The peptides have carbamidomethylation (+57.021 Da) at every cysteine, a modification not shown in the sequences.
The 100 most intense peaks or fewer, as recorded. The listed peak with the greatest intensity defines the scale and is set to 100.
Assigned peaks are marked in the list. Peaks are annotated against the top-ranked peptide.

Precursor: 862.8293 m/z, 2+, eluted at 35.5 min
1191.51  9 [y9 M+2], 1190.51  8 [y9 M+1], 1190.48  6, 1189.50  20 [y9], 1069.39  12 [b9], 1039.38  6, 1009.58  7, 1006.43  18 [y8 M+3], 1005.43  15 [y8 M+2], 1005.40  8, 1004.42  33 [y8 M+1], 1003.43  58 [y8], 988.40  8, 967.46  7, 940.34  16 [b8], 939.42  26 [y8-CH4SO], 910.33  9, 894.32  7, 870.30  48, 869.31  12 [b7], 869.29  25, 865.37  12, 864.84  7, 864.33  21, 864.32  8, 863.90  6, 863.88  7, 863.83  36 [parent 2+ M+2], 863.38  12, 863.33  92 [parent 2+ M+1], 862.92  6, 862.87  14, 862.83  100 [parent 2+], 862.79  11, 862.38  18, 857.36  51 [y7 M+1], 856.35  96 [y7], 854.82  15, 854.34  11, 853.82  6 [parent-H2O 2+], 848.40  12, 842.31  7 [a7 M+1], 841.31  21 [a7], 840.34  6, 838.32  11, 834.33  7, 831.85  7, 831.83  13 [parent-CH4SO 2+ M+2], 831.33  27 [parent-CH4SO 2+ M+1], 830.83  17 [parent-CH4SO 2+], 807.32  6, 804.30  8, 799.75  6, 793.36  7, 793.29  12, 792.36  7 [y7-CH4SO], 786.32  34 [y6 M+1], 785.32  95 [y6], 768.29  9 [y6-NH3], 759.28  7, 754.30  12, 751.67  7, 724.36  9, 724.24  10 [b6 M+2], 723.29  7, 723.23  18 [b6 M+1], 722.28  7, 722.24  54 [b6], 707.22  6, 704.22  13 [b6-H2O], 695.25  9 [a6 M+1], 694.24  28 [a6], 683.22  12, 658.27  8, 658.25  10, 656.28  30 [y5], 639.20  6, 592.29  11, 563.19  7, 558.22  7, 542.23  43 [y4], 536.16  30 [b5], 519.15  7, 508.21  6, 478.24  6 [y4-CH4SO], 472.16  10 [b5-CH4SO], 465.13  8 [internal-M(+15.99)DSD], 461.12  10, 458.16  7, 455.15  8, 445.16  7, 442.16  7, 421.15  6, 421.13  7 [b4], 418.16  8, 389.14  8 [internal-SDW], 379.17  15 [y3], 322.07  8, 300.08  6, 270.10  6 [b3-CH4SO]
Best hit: AM(+15.99)DSDWFAENYM(+15.99)GR (high)
Mods: oxidation on M2 and oxidation on M12
Chemical formula: C73H101N19O26S2
Monoisotopic mass: 1723.6607 Da
Share of listed intensity explained: 67%
Cleavages seen: 8 of 13
Precursor neutral mass: 1723.644 Da

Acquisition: Conditions of this sample: organism: Macaca fascicularis; material: sperm. Digestion protease: trypsin. The instrument in this experiment was timsTOF Pro.